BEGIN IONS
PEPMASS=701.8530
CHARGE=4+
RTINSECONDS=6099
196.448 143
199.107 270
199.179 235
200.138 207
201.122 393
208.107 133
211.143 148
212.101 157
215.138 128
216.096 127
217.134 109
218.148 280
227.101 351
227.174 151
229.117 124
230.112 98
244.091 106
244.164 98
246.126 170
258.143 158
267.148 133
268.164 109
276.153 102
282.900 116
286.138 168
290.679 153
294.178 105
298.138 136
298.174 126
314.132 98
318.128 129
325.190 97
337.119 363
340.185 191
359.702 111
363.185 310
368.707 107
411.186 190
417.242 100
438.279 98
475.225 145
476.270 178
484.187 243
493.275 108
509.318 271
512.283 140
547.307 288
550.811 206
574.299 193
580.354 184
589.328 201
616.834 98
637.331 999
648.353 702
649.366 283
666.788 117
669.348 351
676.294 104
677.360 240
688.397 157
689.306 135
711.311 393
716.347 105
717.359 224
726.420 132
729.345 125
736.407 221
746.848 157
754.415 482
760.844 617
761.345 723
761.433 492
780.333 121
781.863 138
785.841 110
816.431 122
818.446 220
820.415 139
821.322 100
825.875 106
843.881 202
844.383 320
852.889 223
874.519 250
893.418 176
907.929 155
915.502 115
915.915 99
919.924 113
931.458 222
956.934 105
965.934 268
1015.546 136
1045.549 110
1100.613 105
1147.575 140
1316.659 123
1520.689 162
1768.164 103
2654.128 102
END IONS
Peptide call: VEQM(ox)HQQQSHTAVPSPELLTALSEK
Posterior probability: 0.90
Modifications: oxidation on M4
Formula: C119H194N34O42S
Calculated monoisotopic mass: 2803.3811 Da
Intensity explained: 36%
Cleavages seen: 11 of 24
From protein: Kinectin 1 (KTN1, A0A671USX8)
Protein positions: 887-911
Measured neutral mass: 2803.383 Da
Ion assignments: y_2 = 276.153; y_3 = 363.185; y_4 = 476.270; y_5 = 547.307; y_6 = 648.353; y_7 = 761.433; y_8 = 874.519; y_10 = 1100.613; y_10(2+) = 550.811; b_2 = 229.117; b_12(2+) = 711.311; b_13 = 1520.689; b_13(2+) = 760.844; b_15(2+) = 852.889; b_17(2+) = 965.934; y_2-18 = 258.143; y_9-18(2+) = 493.275; b_11-18(2+) = 666.788; b_15-18(2+) = 843.881; b_17-18(2+) = 956.934; a_2 = 201.122; int AVP = 268.164; int SPE = 314.132; int PEL = 340.185; int PSPE = 411.186; b_13(2+) isotope = 761.345; b_15-18(2+) isotope = 844.383

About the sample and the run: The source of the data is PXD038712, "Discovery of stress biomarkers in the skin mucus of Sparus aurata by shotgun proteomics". The biological material was derived from Sparus aurata. The sample: material: skin mucus; treatment: repeated net-handling. Enzyme used for proteolysis: trypsin. The instrument was Q Exactive.